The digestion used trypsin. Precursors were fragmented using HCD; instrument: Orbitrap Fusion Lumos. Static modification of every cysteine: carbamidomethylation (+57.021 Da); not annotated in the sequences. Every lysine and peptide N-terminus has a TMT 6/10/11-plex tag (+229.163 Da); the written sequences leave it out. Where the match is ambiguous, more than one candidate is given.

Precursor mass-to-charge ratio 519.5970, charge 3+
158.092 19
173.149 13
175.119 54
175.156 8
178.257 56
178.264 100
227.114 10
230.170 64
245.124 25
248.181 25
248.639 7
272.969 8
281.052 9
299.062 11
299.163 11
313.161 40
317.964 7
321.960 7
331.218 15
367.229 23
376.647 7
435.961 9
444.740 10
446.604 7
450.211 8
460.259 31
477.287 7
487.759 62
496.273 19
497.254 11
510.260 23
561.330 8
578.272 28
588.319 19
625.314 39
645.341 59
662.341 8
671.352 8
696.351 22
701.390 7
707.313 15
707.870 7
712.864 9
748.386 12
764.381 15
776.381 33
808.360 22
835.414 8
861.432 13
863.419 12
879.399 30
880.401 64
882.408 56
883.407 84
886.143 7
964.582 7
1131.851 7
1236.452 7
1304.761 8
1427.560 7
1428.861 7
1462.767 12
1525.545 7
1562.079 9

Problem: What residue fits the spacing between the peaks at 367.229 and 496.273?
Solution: Subtraction gives 129.044, which matches the residue mass of glutamate (E) (129.043).

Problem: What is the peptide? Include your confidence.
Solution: HEEAESGEGARR
How sure: fairly high, 90%

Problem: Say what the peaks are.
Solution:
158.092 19 y1-17
173.149 13 ?
175.119 54 y1
175.156 8 ?
178.257 56 ?
178.264 100 ?
227.114 10 ?
230.170 64 whole tag
245.124 25 ?
248.181 25 ?
248.639 7 b2^2
272.969 8 ?
281.052 9 ?
299.062 11 ?
299.163 11 ?
313.161 40 b3^2
317.964 7 ?
321.960 7 ?
331.218 15 y2
367.229 23 b1
376.647 7 ?
435.961 9 ?
444.740 10 ?
446.604 7 ?
450.211 8 ?
460.259 31 ?
477.287 7 ?
487.759 62 ?
496.273 19 b2
497.254 11 ?
510.260 23 ?
561.330 8 ?
578.272 28 ?
588.319 19 y5
625.314 39 b3
645.341 59 y6
662.341 8 ?
671.352 8 ?
696.351 22 b4
701.390 7 ?
707.313 15 ?
707.870 7 ?
712.864 9 ?
748.386 12 ?
764.381 15 ?
776.381 33 ?
808.360 22 ?
835.414 8 ?
861.432 13 ?
863.419 12 ?
879.399 30 ?
880.401 64 ?
882.408 56 ?
883.407 84 ?
886.143 7 ?
964.582 7 ?
1131.851 7 ?
1236.452 7 ?
1304.761 8 ?
1427.560 7 ?
1428.861 7 ?
1462.767 12 ?
1525.545 7 ?
1562.079 9 ?

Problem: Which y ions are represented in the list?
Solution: y1, y2, y5 and y6.

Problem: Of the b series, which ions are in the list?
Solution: b1, b2, b3 and b4.

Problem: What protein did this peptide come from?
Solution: Solute carrier family 12 member 4 isoform X2 (Slc12a4, A0A8C2M5L5), residues 99 to 110.